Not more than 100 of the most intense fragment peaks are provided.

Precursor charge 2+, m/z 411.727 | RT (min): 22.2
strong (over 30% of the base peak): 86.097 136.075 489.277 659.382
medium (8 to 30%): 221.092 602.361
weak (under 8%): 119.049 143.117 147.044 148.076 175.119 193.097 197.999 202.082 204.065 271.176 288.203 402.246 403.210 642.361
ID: YGISNIR
Certainty: 0.99
PTMs: none; Calculated mass: 821.4396 Da; Explained intensity: 95%; Protein match: Phenylalanine--tRNA ligase alpha subunit (SMACR_09396, A0A8S8ZH54); Location: 489-495; Protein's organism: Sordaria macrospora; Neutral mass: 821.439 Da; Residues whose order the peaks leave open: none
Ion assignments:
y1 175.12
y2 288.20
y3 402.25
y4 489.28
y5 602.36
y6 659.38
b2 221.09
y2-NH3 271.18
y6-NH3 642.36
a2 193.10
prec-NH3^2 403.21
int(SN) 202.08
immonium L/I 86.10
immonium Y 136.08

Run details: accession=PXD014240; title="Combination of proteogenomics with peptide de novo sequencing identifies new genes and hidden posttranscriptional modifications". Organism(s): Sordaria macrospora. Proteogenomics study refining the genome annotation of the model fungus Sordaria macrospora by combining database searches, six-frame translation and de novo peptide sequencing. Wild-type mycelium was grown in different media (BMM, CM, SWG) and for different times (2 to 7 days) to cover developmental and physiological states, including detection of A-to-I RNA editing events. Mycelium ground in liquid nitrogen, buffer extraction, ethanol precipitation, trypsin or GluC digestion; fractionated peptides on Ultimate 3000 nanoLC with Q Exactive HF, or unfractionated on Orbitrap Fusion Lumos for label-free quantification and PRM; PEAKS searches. Recorded for this sample: strain: R19027 (wild type); genotype: wild type; genome: PRJNA391581; material: mycelium; time: 7 days; medium: BMM liquid medium; method: trypsin digestion, pH 8. The proteins were cleaved with trypsin.